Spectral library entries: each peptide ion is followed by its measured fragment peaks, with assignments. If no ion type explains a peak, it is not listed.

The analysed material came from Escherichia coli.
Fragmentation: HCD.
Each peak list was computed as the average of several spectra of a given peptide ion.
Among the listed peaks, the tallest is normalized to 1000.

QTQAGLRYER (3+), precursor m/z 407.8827
- m/z 401.8784 I 1000 (precursor-H2O^3)
- m/z 432.7379 I 719 (y(7)^2)
- m/z 488.2548 I 605 (y(8)-NH3^2)
- m/z 175.1193 I 560 (y(1))
- m/z 496.7659 I 492 (y(8)^2)
- m/z 397.2204 I 425 (y(6)^2)
- m/z 136.0761 I 346 (Imm-Y)
- m/z 547.2916 I 236 (y(9)^2)
- m/z 101.0714 I 191 (a(1))
- m/z 212.1028 I 152 (b(2)-H2O)
- m/z 102.0556 I 132 (Imm-E)
- m/z 158.0922 I 120 (y(1)-NH3)
- m/z 112.0871 I 118 (Imm-R-NH3)
Match confidence: 99%

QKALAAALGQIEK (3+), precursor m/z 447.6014
- m/z 574.3197 I 1000 (y(5))
- m/z 147.1130 I 592 (y(1))
- m/z 129.1024 I 526 (y(1)-H2O)
- m/z 276.1556 I 381 (y(2))
- m/z 687.4022 I 373 (y(6))
- m/z 130.0864 I 276 (y(1)-NH3)
- m/z 258.1454 I 261 (y(2)-H2O)
- m/z 120.0813 I 244 (b(2)-H2O^2)
- m/z 389.2417 I 201 (y(3))
- m/z 758.4407 I 193 (y(7))
- m/z 654.3946 I 185 (b(7))
- m/z 636.3850 I 177 (b(7)-H2O)
- m/z 566.3346 I 172 (b(6)-NH3)
- m/z 583.3569 I 160 (b(6))
- m/z 311.1724 I 142 (b(3)-NH3)
- m/z 565.3464 I 139 (b(6)-H2O)
- m/z 240.1343 I 135 (b(2)-NH3)
- m/z 495.2930 I 93 (b(5)-NH3)
- m/z 344.2053 I 73 (y(6)^2)
- m/z 292.1836 I 67 (b(6)^2)
Match confidence: 98%

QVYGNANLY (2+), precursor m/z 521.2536
- m/z 86.0969 I 1000 (Imm-L/I)
- m/z 136.0756 I 473 (Imm-Y)
- m/z 182.0810 I 271 (y(1))
- m/z 72.0814 I 167 (Imm-V)
- m/z 87.0558 I 148 (Imm-N)
- m/z 200.1392 I 113 (a(2))
- m/z 616.2717 I 85 (b(6)-NH3)
- m/z 228.1340 I 71 (b(2))
- m/z 335.1344 I 62 (YGN internal)
- m/z 562.2611 I 54 (b(5))
- m/z 633.2978 I 50 (b(6))
- m/z 295.1647 I 49 (y(2))
- m/z 544.2501 I 44 (b(5)-H2O)
- m/z 729.3304 I 40 (b(7)-H2O)
- m/z 101.0713 I 38 (a(1))
- m/z 391.1961 I 32 (b(3))
- m/z 615.2878 I 32 (b(6)-H2O)
- m/z 210.1235 I 32 (b(2)-H2O)
- m/z 243.1086 I 31 (GNA internal)
- m/z 406.1721 I 31 (YGNA internal)
- m/z 374.1702 I 29 (b(3)-NH3)
- m/z 545.2345 I 28 (b(5)-NH3)
- m/z 730.3214 I 27 (b(7)-NH3)
- m/z 84.0449 I 26 (Imm-Q-NH3)
- m/z 747.3425 I 25 (b(7))
- m/z 373.1867 I 24 (b(3)-H2O)
- m/z 172.0716 I 23 (GN internal)
Match confidence: 99%